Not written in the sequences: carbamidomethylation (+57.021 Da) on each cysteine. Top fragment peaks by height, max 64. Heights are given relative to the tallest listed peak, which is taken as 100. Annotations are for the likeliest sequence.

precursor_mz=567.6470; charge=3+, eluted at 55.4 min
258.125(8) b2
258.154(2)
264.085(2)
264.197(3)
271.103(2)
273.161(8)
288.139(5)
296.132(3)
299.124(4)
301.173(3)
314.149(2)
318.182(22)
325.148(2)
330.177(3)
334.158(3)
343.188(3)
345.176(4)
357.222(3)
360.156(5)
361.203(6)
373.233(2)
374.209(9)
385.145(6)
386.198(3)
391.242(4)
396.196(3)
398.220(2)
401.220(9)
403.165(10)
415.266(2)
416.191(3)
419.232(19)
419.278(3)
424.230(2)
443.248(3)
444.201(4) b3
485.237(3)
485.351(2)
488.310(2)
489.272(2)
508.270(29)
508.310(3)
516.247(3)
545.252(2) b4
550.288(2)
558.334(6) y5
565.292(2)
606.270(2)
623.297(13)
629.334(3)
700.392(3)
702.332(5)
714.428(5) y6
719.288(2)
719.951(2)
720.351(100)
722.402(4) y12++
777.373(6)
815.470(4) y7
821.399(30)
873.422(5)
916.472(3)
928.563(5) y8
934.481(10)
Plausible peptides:
1. AWWTDLLTRPSVQK 0.90
Chemical formula: C79H121N21O21; Calculated mass: 1699.9046 Da; Precursor mass error: +8.6 ppm; Bond coverage: 7 of 13; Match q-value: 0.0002; Protein: glutathione transferase (LOC123444485, A0A8I6XQZ6); Residues: 278-291; Organism: Hordeum vulgare; Measured neutral mass: 1699.919 Da

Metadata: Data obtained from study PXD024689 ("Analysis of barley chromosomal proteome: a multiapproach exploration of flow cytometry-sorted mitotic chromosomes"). The origin of the sample is Hordeum vulgare. Recorded for this sample: strain: Morex. The peptides result from digestion with trypsin. These spectra were measured on maXis.